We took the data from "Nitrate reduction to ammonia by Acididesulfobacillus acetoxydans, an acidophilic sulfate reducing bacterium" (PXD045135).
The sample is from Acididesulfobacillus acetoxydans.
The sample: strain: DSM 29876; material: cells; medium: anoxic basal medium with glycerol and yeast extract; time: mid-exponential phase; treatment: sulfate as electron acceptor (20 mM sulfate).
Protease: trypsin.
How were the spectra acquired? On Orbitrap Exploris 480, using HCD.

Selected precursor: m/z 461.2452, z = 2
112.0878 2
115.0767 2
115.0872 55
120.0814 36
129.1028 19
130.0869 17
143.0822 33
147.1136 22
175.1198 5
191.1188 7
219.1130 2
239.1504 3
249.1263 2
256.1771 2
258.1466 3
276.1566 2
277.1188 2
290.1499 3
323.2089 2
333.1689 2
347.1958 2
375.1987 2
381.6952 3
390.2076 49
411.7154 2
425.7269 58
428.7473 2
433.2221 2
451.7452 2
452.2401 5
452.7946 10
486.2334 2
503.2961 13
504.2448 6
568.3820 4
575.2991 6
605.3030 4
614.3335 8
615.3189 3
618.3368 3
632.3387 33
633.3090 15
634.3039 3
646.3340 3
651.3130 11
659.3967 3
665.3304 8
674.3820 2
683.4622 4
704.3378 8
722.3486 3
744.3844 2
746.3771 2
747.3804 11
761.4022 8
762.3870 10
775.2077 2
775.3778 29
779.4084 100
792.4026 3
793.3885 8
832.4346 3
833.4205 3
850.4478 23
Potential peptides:
1. AAFERAEK, probability 0.99
PTMs: none; Calculated mass: 920.4716 Da; Precursor error: +4.6 ppm; Share of listed intensity explained: 83%; Bonds covered: 7 of 7; Protein match: Glutamate-1-semialdehyde 2,1-aminomutase (hemL, A0A8S0Y379); Protein's organism: Acididesulfobacillus acetoxydans
Labelled peaks:
y1 147.1136
y2 276.1566
y3 347.1958
y4 503.2961
y5 632.3387
y6 779.4084
y6(2+) 390.2076
y7 850.4478
y7(2+) 425.7269
b2 143.0822
b3 290.1499
b5 575.2991
b6 646.3340
b7 775.3778
y1-H2O 129.1028
y1-NH3 130.0869
y2-H2O 258.1466
y5-H2O 614.3335
y5-NH3 615.3189
y6-H2O 761.4022
y6-NH3 762.3870
y6-NH3(2+) 381.6952
y7-H2O 832.4346
y7-NH3 833.4205
a2 115.0872
a6 618.3368
a7 747.3804
prec-H2O(2+) 452.2401
internal AF-CO 191.1188
internal AF 219.1130
internal FE-CO 249.1263
internal FE 277.1188
internal FER 433.2221
internal ERAE 486.2334
Imm-R-NH3 112.0878
Imm-F 120.0814